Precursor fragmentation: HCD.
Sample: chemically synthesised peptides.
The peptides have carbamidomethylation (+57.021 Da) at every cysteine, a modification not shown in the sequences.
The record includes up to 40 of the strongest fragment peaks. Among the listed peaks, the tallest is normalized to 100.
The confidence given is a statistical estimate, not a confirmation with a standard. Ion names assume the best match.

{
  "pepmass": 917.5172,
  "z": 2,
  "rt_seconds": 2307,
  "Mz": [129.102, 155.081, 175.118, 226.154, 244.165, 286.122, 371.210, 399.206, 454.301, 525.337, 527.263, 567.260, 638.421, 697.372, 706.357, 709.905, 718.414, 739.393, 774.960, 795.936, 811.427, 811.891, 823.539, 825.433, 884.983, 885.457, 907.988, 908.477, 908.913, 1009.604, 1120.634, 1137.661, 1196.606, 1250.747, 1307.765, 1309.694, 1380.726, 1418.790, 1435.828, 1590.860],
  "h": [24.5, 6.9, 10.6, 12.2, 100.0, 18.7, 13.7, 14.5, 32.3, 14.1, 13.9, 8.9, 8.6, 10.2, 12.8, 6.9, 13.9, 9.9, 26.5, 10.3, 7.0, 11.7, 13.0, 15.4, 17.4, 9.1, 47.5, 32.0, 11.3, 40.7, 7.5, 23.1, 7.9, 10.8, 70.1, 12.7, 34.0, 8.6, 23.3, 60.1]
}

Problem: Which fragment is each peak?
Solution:
y2: 244.165
y4: 454.301
y5: 525.337
y6: 638.421
y8: 823.539
y10: 1009.604
y11: 1137.661
y12: 1250.747
y13: 1307.765
y14: 1435.828
y14++: 718.414
y15++: 774.960
b2: 155.081
b3: 286.122
b4: 399.206
b5: 527.263
b7: 697.372
b8: 825.433
b12: 1196.606
b13: 1309.694
b14: 1380.726
b15++: 739.393
b16: 1590.860
b16++: 795.936
y1-H2O: 129.102
y2-H2O: 226.154
y11-NH3: 1120.634
y14-NH3: 1418.790
y14-NH3++: 709.905
b6-NH3: 567.260
a4: 371.210

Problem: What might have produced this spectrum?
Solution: GPMLQGLQGEGKLAPIPK
Est. probability: 99%

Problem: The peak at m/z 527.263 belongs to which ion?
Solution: For m/z 527.263, the assignment is b5: the first 5 residues (GPMLQ), charge 1+.

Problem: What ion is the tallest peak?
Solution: For m/z 244.165, the assignment is y2: the last 2 residues (PK), charge 1+.